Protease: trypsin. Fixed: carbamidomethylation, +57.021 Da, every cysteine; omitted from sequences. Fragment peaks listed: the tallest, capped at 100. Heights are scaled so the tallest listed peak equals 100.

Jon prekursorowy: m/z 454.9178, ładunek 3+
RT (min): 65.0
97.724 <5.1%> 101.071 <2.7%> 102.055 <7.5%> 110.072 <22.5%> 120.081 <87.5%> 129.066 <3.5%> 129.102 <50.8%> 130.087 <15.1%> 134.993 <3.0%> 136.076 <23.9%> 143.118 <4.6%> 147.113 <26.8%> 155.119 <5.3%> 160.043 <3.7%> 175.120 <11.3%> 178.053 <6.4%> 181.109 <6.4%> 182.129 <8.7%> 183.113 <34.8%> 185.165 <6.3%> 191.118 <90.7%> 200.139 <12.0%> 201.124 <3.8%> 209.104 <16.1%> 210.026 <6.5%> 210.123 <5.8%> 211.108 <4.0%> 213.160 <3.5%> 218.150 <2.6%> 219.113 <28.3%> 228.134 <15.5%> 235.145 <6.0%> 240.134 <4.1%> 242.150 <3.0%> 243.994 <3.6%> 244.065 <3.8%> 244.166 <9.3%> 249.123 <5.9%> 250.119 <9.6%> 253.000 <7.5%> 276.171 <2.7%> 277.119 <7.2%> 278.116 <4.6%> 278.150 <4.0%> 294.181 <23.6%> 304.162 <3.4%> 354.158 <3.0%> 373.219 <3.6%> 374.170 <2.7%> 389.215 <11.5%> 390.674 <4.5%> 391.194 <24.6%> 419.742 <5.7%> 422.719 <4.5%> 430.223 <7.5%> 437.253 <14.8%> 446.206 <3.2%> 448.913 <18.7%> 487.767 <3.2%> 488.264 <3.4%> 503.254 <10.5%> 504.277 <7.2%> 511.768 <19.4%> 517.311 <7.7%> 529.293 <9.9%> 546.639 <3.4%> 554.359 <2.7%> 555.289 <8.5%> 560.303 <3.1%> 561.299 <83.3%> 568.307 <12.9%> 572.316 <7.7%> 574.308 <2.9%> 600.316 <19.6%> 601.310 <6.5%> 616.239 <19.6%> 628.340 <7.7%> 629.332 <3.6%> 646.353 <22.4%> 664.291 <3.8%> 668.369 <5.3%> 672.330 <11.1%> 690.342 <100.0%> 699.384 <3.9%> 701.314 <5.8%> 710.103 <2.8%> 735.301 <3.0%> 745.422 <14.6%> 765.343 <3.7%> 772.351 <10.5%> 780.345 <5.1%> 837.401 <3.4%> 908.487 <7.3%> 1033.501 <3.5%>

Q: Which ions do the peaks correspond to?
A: 147.113 y1 +K, 218.150 y2 +A, 389.215 y4 +GN, 517.311 y5 +K, 646.353 y6 +E, 745.422 y7 +V, 373.219 y7^2+, 908.487 y8 +Y, 511.768 y9^2+ +N, 568.307 y10^2+ +L, 228.134 b2 +QV, 487.767 b8^2+, 129.102 y1-18, 130.087 y1-17, 201.124 y2-17, 628.340 y6-18, 629.332 y6-17, 503.254 y9-17^2+, 210.123 b2-18, 211.108 b2-17, 437.253 b4-18, 600.316 b5-18, 699.384 b6-18, 101.071 a1, 200.139 a2, 448.913 parent-18^3+, 102.055 imm. E, 136.076 imm. Y

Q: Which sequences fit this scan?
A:
#1 QVLNYVEKGNAK, 0.99
Probable second peptide in the scan: AFEGLSER, charge 2, m/z 454.73; its peaks: 175.120 y1, 219.113 b2, 304.162 y2, 391.194 y3, 504.277 y4, 561.299 y5, 690.342 y6